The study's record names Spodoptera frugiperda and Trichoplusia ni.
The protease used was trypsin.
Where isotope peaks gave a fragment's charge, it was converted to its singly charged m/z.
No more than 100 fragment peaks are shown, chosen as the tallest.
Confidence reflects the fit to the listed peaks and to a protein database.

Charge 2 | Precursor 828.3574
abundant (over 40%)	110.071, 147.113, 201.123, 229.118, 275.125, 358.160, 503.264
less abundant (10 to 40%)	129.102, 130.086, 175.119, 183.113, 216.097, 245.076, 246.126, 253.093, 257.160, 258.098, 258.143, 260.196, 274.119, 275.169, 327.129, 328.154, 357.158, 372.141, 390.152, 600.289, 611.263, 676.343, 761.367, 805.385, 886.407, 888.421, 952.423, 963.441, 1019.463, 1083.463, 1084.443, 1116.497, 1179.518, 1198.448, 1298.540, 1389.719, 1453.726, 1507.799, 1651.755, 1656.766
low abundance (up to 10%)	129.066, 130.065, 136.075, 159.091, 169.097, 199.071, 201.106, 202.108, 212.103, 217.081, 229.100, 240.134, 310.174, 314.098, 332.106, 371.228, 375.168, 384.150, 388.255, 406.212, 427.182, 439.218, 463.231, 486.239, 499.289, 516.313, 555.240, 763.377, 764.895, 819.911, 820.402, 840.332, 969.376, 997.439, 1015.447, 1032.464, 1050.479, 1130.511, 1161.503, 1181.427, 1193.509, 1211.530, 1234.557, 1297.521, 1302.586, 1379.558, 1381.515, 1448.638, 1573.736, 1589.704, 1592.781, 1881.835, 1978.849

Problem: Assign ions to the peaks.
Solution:
147.113: y1
260.196: y2
388.255: y3
516.313: y4
676.343: y5
805.385: y6
952.423: y7
1083.463: y8
1211.530: y9
229.118: b2
358.160: b3
129.102: y1-H2O
130.086: y1-NH3
371.228: y3-NH3
499.289: y4-NH3
888.421: y7-CH4SO
1019.463: y8-CH4SO
1193.509: y9-H2O
1234.557: y10-CH4SO
427.182: b4-H2O
555.240: b5-H2O
201.123: a2
314.098: int. DES-H2O
332.106: int. DES

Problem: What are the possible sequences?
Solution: LDESQMM[+15.9949]EC[+57.0215]QQLK
Assignment confidence: very high
Could also be: none close